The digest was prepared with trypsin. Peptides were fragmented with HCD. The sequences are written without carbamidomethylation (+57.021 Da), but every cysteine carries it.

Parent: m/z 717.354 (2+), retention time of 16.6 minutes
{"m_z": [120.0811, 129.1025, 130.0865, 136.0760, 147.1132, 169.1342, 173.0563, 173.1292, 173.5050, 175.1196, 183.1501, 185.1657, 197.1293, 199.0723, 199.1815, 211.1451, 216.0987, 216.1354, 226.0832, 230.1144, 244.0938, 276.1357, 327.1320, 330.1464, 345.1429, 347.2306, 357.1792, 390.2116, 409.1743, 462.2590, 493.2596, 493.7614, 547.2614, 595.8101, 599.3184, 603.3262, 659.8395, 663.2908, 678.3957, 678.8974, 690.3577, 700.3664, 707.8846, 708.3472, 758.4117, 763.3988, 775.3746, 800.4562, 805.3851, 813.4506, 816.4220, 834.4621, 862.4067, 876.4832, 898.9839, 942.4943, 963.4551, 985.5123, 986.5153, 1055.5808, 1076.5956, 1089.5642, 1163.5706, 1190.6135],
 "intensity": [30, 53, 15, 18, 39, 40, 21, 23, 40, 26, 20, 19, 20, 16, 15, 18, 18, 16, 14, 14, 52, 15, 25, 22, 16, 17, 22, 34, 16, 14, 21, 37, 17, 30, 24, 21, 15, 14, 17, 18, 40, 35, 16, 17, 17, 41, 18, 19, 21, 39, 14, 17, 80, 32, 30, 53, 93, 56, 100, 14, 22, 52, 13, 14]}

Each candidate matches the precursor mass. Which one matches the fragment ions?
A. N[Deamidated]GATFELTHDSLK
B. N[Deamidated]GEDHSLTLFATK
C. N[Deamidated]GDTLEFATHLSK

Result: A, N[Deamidated]GATFELTHDSLK. Matched b and y ions by option: 14 for A, 3 for B and 4 for C.

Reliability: 0.99
Marked peaks: [(120.0811, "immonium F"), (129.1025, "y1-H2O"), (130.0865, "y1-NH3"), (147.1132, "y1"), (173.0563, "b2"), (216.0987, "a3"), (226.0832, "b3-H2O"), (230.1144, "int. GAT"), (244.0938, "b3"), (327.1320, "b4-H2O"), (345.1429, "b4"), (347.2306, "y3"), (462.2590, "y4"), (595.8101, "y10++"), (599.3184, "y5"), (659.8395, "y12++"), (700.3664, "y6"), (708.3472, "parent-H2O++"), (813.4506, "y7"), (942.4943, "y8"), (1089.5642, "y9"), (1190.6135, "y10")]